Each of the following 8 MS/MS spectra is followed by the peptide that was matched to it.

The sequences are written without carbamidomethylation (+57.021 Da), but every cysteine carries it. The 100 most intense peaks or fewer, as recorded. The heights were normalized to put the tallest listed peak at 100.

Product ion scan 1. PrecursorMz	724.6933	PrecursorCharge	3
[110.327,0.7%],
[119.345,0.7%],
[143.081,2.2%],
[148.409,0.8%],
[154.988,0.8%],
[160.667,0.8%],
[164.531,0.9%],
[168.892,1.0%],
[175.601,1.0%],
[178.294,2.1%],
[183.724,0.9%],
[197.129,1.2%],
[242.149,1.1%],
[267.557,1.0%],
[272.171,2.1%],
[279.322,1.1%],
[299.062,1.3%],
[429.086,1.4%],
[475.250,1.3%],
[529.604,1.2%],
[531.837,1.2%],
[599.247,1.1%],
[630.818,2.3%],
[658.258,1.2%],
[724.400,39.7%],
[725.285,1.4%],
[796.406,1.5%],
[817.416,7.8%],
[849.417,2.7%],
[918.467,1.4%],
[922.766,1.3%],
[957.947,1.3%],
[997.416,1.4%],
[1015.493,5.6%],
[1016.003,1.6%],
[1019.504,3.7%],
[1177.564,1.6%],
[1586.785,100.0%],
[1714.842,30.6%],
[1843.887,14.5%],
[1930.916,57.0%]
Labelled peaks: 272.171 is y2; 630.818 is y12^2; 1586.785 is y15; 1714.842 is y16; 1843.887 is y17; 1930.916 is y18; 1015.493 is y19^2; 143.081 is b2; 242.149 is b3; 849.417 is y16-17^2; 1016.003 is y19^2 isotope
Interpretation: AAVSEQPQTTGGSQATTREPR, 90%
Precursor neutral mass: 2171.058 Da

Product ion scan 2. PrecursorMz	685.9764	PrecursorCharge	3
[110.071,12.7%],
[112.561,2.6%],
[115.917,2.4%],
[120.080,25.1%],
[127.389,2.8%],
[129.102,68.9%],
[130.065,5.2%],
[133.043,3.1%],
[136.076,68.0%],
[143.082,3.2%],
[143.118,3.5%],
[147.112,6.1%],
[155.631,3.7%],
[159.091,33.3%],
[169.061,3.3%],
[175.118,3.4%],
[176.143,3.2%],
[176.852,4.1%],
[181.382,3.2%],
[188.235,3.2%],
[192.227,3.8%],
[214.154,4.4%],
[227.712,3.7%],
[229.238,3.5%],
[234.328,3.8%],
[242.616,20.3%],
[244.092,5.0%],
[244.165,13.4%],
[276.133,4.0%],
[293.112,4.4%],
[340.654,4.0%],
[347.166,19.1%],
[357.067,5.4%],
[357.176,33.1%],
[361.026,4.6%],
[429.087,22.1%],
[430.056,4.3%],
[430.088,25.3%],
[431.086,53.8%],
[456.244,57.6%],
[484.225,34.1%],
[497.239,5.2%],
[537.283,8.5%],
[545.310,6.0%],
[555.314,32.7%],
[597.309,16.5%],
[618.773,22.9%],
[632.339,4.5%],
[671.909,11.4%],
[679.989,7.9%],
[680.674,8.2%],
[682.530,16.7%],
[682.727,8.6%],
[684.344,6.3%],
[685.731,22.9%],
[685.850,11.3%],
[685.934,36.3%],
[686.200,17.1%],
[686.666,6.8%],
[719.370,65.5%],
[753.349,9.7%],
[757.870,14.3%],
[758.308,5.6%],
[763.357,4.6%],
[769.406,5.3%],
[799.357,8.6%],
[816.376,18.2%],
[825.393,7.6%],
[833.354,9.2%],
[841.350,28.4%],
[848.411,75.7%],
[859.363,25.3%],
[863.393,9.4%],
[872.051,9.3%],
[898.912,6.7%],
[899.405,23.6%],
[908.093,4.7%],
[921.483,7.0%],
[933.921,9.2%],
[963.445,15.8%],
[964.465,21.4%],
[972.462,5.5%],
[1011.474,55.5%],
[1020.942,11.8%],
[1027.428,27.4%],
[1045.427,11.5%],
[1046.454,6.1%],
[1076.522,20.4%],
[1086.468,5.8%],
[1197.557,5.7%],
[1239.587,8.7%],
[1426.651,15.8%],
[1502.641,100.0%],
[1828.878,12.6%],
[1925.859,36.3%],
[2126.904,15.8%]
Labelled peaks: 147.112 is y1; 244.165 is y2; 545.310 is y5; 632.339 is y6; 719.370 is y7; 848.411 is y8; 1011.474 is y9; 1197.557 is y10; 244.092 is b2; 758.308 is b6; 859.363 is b7; 1045.427 is b8; 129.102 is y1-18; 497.239 is y9-18^2; 841.350 is b7-18; 1027.428 is b8-18; 110.071 is imm. H; 120.080 is imm. F; 136.076 is imm. Y; 159.091 is imm. W
Interpretation: DQHVDYTWYESSGPFPK, 99%
Precursor neutral mass: 2054.907 Da

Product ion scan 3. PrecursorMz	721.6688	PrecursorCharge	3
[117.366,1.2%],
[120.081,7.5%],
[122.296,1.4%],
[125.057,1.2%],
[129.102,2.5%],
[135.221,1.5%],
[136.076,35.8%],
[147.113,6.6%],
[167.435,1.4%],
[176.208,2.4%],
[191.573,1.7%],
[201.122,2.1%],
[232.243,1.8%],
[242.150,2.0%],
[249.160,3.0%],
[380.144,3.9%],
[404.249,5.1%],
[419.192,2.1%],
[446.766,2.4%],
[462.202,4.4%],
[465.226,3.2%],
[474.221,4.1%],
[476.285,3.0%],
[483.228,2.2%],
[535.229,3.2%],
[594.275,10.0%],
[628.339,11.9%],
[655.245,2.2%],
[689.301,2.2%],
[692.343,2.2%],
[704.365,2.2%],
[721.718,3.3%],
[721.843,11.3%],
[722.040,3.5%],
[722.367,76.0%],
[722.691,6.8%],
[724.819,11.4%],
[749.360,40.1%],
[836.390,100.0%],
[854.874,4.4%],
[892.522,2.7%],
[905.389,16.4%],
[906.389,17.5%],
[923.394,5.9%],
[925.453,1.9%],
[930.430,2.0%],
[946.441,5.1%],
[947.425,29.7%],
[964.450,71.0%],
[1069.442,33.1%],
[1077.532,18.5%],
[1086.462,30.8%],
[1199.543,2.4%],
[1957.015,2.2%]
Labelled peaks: 147.113 is y1; 404.249 is y4; 692.343 is y6; 749.360 is y7; 836.390 is y8; 964.450 is y9; 1077.532 is y10; 689.301 is b7; 923.394 is b9; 1086.462 is b10; 1199.543 is b11; 129.102 is y1-18; 946.441 is y9-18; 947.425 is y9-17; 474.221 is y9-17^2; 905.389 is b9-18; 1069.442 is b10-17; 242.150 is IQ internal; 120.081 is imm. F; 136.076 is imm. Y; 906.389 is b9-18 isotope
Interpretation: FGGQGNQFSYIQSGCQSGIK, 90%
Precursor neutral mass: 2161.985 Da

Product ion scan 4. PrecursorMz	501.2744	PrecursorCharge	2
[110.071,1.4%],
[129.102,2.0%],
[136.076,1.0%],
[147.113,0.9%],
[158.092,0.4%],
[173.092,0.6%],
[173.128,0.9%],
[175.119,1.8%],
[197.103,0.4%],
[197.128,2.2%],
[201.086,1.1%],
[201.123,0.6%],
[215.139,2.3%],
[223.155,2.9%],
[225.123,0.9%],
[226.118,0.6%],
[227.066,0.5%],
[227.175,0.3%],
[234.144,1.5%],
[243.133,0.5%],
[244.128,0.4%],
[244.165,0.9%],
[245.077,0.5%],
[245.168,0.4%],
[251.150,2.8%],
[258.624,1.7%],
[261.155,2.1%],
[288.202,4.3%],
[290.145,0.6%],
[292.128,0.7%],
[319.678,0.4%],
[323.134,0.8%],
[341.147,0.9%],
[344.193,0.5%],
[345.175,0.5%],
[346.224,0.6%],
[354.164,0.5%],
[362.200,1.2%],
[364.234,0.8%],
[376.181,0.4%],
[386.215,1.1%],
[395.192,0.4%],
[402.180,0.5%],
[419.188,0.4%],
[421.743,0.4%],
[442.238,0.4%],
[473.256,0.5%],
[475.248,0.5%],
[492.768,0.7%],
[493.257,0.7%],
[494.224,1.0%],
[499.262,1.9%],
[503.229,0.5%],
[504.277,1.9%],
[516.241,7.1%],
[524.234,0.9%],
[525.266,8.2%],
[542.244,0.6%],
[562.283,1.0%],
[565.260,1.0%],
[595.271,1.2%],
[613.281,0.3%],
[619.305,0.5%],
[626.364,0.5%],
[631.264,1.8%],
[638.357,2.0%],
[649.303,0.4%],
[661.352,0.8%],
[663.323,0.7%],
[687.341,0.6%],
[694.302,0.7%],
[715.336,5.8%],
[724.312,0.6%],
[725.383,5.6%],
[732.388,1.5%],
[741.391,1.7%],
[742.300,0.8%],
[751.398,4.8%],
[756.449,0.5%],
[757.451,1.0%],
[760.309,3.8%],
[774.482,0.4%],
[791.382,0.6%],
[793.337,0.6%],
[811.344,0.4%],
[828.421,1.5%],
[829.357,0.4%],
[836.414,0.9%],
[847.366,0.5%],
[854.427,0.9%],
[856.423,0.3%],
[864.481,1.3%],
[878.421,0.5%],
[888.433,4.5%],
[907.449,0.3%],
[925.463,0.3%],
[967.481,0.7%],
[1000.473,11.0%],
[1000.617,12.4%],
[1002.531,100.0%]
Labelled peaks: 147.113 is y1; 261.155 is y2; 376.181 is y3; 475.248 is y4; 751.398 is y6; 864.481 is y7; 251.150 is b2; 364.234 is b3; 626.364 is b5; 741.391 is b6; 129.102 is y1-18; 244.128 is y2-17; 346.224 is b3-18; 223.155 is a2; 110.071 is imm. H; 136.076 is imm. Y
Interpretation: HIIYVDNK, 90%
Precursor neutral mass: 1000.534 Da

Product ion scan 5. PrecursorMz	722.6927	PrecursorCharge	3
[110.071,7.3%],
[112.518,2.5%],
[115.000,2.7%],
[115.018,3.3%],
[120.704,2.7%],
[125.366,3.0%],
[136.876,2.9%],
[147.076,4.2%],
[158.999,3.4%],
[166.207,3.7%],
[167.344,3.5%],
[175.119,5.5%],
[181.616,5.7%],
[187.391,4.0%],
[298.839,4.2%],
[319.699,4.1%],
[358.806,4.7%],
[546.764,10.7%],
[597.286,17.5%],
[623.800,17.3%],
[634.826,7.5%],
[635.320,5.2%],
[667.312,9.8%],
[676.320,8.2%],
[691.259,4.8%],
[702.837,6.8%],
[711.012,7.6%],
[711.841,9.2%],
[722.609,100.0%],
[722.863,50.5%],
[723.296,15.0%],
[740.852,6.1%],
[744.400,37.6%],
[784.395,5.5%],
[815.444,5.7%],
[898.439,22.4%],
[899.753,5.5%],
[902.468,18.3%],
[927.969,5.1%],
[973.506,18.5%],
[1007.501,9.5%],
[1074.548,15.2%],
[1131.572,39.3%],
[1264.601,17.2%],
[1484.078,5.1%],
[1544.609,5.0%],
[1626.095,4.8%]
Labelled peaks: 175.119 is y1; 744.400 is y7; 815.444 is y8; 902.468 is y9; 973.506 is y10; 1074.548 is y11; 1131.572 is y12; 634.826 is y13^2; 784.395 is b6; 898.439 is b7; 546.764 is b9^2; 597.286 is b10^2; 1264.601 is b11; 676.320 is b12^2; 711.841 is b13^2; 623.800 is b11-18^2; 667.312 is b12-18^2; 702.837 is b13-18^2; 110.071 is imm. H
Interpretation: LRQEQENHGTASAGPTLSNR, 90%
Precursor neutral mass: 2165.056 Da

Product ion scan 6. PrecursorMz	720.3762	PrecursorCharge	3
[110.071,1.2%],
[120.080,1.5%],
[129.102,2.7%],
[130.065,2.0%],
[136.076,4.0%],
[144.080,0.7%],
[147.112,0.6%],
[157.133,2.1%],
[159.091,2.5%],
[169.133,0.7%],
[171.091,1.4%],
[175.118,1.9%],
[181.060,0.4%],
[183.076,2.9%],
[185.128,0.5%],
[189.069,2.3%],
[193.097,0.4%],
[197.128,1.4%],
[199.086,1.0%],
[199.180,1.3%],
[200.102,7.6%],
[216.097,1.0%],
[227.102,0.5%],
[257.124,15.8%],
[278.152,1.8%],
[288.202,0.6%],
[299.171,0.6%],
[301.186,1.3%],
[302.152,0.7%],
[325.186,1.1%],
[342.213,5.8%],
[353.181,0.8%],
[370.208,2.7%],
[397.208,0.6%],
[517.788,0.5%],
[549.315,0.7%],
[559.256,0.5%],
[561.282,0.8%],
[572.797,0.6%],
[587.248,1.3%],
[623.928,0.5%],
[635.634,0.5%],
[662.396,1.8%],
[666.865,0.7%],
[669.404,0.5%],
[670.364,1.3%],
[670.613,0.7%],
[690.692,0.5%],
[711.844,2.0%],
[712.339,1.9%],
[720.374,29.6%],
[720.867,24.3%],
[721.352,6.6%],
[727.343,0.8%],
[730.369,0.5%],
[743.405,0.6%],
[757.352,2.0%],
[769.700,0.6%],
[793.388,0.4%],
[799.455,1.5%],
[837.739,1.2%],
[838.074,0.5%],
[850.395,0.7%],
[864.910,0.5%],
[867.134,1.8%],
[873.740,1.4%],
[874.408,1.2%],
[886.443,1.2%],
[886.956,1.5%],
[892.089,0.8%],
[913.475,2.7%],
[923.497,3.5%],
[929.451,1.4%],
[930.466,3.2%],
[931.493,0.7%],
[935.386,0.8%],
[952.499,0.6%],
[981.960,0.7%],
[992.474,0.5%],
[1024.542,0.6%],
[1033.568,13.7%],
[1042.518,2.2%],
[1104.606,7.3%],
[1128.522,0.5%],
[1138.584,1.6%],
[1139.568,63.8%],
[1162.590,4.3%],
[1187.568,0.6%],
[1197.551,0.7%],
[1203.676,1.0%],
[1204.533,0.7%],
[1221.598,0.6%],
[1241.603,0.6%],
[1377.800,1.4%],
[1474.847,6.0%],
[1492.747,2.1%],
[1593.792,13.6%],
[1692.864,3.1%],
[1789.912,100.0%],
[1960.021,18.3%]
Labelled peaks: 175.118 is y1; 549.315 is y4; 662.396 is y5; 799.455 is y6; 1033.568 is y8; 1104.606 is y9; 1203.676 is y10; 666.865 is y11^2; 1492.747 is y12; 1593.792 is y13; 1692.864 is y14; 1789.912 is y15; 1960.021 is y17; 200.102 is b2; 257.124 is b3; 370.208 is b4; 183.076 is b2-17; 353.181 is b4-17; 342.213 is a4; 720.374 is p^3; 169.133 is PV-28 internal; 197.128 is PV internal; 299.171 is QGL internal; 397.208 is EVAP internal; 587.248 is PVTCE internal; 110.071 is imm. H; 120.080 is imm. F
Interpretation: AQGLPVTCEVAPHHLFLNR, 99%
Precursor neutral mass: 2158.107 Da

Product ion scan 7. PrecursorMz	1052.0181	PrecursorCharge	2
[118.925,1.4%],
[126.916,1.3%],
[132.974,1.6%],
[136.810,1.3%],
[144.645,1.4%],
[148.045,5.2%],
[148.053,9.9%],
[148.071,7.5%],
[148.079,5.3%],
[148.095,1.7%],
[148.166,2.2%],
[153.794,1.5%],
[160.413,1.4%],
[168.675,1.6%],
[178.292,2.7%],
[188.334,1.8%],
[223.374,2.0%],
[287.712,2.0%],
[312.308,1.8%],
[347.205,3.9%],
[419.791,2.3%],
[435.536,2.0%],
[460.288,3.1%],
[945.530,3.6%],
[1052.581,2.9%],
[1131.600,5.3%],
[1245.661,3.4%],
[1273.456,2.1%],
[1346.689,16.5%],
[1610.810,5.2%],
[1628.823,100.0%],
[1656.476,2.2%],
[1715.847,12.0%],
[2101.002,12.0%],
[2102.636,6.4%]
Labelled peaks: 347.205 is y3; 460.288 is y4; 945.530 is y9; 1131.600 is y11; 1245.661 is y12; 1346.689 is y13; 1628.823 is y16; 1715.847 is y17; 1610.810 is y16-18
Interpretation: SQTASPGQTNGEGSLEVLATR, 90%
Precursor neutral mass: 2102.022 Da

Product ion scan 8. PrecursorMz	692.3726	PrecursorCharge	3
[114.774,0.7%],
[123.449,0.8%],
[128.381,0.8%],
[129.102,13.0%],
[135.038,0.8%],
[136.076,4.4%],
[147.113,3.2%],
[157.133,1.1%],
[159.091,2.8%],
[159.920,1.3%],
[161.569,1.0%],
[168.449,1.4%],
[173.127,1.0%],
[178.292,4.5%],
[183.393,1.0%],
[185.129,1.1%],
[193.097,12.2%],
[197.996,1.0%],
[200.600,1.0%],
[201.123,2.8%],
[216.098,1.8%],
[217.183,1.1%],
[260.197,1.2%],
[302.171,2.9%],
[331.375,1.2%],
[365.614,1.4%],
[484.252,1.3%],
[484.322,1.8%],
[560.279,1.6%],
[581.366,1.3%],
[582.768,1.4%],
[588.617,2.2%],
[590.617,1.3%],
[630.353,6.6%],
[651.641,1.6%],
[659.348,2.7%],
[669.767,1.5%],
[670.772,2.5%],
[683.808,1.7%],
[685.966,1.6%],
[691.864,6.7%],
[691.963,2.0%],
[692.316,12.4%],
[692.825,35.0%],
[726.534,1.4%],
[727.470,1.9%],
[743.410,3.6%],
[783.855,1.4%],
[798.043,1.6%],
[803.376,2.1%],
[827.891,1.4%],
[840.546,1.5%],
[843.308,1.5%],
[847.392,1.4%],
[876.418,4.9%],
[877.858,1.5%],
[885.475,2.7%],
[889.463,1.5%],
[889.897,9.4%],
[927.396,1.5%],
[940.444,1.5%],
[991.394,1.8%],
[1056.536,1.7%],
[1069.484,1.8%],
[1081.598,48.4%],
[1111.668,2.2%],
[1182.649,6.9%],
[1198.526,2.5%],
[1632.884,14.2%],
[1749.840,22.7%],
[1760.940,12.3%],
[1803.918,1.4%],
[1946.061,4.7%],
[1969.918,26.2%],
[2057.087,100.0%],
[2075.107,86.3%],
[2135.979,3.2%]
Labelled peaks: 147.113 is y1; 260.197 is y2; 727.470 is y6; 840.546 is y7; 1111.668 is y10; 743.410 is y14^2; 1632.884 is y15; 1760.940 is y16; 630.353 is y17^3; 1946.061 is y18; 582.768 is b11^2; 129.102 is y1-18; 581.366 is y5-18; 2075.107 is p
Interpretation: EGKQFSSAEEAALKEPIIK, 90%
Precursor neutral mass: 2074.096 Da

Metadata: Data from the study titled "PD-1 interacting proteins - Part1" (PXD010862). Material from Mus musculus was analysed. The proteins underwent trypsin digestion. The mass spectrometer used for acquisition was Orbitrap Fusion Lumos. The peak lists were processed by MaxQuant, which moves fragments of known charge to their 1+ m/z.